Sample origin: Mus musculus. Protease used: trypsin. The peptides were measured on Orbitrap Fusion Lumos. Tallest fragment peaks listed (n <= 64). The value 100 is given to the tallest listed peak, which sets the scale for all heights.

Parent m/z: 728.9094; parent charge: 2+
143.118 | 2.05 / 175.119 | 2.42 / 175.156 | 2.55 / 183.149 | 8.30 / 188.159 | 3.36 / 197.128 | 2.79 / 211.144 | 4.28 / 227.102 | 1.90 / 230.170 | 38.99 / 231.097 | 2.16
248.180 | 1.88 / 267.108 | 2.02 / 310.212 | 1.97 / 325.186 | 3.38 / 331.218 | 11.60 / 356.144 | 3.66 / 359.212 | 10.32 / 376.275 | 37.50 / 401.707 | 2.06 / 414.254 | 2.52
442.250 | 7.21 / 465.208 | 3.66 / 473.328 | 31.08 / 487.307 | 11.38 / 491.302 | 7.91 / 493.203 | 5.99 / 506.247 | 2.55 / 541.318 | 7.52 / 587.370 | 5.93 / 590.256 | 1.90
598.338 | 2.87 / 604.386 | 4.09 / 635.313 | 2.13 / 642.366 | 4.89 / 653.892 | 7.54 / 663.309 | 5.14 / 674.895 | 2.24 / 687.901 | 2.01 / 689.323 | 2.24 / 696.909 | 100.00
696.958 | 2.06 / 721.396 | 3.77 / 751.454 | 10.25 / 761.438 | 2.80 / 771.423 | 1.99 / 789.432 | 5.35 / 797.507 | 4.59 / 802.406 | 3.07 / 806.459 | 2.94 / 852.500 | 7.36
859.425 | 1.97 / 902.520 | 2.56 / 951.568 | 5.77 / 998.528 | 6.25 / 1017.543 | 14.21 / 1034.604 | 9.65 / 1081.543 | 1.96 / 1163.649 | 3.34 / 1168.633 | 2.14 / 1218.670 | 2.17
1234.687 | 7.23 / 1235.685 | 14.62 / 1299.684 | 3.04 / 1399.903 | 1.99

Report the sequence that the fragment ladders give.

Precursor (2+) at m/z 728.9094: neutral mass 1455.804 Da.

From a start of water plus a proton (19.018), the y ions read from the C-terminal end:
y1 376.275: +357.257 = K(+229.16)
y2 491.302: +115.027 = D
y3 604.386: +113.084 = L/I
y4 751.454: +147.068 = F
y5 852.500: +101.046 = T
y6 951.568: +99.068 = V
End of the y ladder to MH+: 505.24 = a mass that would fit E + M(+15.99), after taking off the terminal +229.16

b series, read from the N-terminus, beginning at a proton (1.007):
b1 359.212: +358.205 = E with the terminal +229.16
b2 506.247: +147.035 = M(+15.99)
b(n) 1081.543: +575.296 = an unassigned stretch
Last b -> MH+ - H2O (whole peptide): 357.26 = K(+229.16)

[+229.1629]-EM[+15.9949]VTFLDK[+229.1629] matches; calculated mass 1455.805 Da. The mass differences alone cannot distinguish L from I.

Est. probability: 0.99
Marked peaks: 376.275: y1 | 491.302: y2 | 604.386: y3 | 751.454: y4 | 852.500: y5 | 951.568: y6 | 359.212: b1 | 506.247: b2 | 1081.543: b7 | 1034.604: y7-CH4SO | 442.250: b2-CH4SO | 541.318: b3-CH4SO | 642.366: b4-CH4SO | 789.432: b5-CH4SO | 902.520: b6-CH4SO | 1017.543: b7-CH4SO | 331.218: a1 | 696.909: p-CH4SO++ | 230.170: whole tag